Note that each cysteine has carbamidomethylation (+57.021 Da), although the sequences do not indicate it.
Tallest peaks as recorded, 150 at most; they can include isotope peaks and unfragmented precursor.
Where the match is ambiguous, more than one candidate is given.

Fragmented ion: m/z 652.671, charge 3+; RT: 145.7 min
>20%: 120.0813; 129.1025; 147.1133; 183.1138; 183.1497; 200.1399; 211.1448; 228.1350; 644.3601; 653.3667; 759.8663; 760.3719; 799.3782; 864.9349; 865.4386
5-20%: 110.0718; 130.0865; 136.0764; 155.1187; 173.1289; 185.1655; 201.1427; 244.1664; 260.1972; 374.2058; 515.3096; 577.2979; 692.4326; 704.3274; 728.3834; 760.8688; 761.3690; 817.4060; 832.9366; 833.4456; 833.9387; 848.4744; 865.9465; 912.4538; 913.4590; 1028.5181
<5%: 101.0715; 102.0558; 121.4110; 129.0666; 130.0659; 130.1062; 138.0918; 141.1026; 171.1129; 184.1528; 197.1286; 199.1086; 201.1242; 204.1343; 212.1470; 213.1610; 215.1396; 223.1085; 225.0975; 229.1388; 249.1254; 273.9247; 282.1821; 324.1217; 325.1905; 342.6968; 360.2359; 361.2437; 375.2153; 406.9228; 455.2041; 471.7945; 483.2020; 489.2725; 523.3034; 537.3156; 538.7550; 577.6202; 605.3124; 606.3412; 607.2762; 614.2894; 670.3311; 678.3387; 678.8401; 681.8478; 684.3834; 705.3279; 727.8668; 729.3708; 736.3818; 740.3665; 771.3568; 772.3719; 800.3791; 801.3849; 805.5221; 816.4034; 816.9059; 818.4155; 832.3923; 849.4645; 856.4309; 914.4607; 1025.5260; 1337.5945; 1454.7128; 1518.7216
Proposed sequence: NLPIYSENIIEM(ox)YRGK
Probability: 99%
Modified residues: oxidation on M12 | Elemental formula: C87H138N22O27S | Intensity explained: 52% | Organism: Homo sapiens | Order not shown by the fragments: N1-L2, S6-E7
Peak identities:
- a2, 200.1399
- y12^2+i, 760.3719
- y14^2+i, 865.4386
- y12^2, 759.8663
- y1, 147.1133
- y1-H2O, 129.1025
- y6, 799.3782
- b2, 228.1350
- y14^2, 864.9349
- Y immonium, 136.0764
- y1-NH3, 130.0865
- y14^2+2i, 865.9465
- y14-CH4SO^2+i, 833.4456
- b7, 817.4060
- y14-CH4SO^2, 832.9366
- y7, 912.4538
- a2+i, 201.1427
- y12^2+3i, 761.3690
- int PIY, 374.2058
- y12^2+2i, 760.8688
- int PIYSEN, 704.3274
- y7+i, 913.4590
- y13^2+i, 816.9059
- int PIYSEN+i, 705.3279
- y12-CH4SO^2, 727.8668
- y6+i, 800.3791
- y6+2i, 801.3849
- y2, 204.1343
- b7+i, 818.4155
- y14-NH3^2, 856.4309
- y11^2, 678.3387
- y12, 1518.7216
- y5, 670.3311
- y11^2+i, 678.8401
- y8, 1025.5260
- y7+2i, 914.4607
- y1-H2O+i, 130.1062
- b2+i, 229.1388
- y13^2, 816.4034
- b3, 325.1905
- y4, 523.3034
- y3, 360.2359
- E immonium, 102.0558

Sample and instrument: The sample was prepared from Homo sapiens. The proteins underwent trypsin digestion. These are HCD spectra.